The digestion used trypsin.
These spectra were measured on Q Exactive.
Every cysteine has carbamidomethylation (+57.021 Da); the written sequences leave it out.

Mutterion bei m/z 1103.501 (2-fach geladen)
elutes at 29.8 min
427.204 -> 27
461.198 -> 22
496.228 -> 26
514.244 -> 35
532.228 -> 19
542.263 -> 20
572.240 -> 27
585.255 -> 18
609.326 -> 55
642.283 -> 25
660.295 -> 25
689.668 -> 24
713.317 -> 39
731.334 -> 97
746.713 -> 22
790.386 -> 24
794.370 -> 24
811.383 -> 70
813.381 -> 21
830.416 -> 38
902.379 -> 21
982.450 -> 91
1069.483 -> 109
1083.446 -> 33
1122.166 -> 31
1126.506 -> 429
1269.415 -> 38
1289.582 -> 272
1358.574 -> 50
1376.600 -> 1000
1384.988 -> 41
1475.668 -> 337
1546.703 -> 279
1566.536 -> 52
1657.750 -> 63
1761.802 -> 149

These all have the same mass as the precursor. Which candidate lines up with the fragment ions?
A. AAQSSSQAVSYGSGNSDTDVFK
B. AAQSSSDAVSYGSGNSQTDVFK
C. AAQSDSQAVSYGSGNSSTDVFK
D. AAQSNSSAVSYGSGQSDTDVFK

Option A, AAQSSSQAVSYGSGNSDTDVFK. In terms of matched b and y ions, the counts are 12 for A, 3 for B, 1 for C and 2 for D.

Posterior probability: 99%
Assigned peaks:
ion	m/z
y5	609.326
b7-H2O	642.283
b7	660.295
b8-H2O	713.317
b8	731.334
y7	811.383
b9-NH3	813.381
y9	982.450
y10	1069.483
y11	1126.506
y12	1289.582
y13-H2O	1358.574
y13	1376.600
y14	1475.668
y15	1546.703
y16-NH3	1657.750
y17	1761.802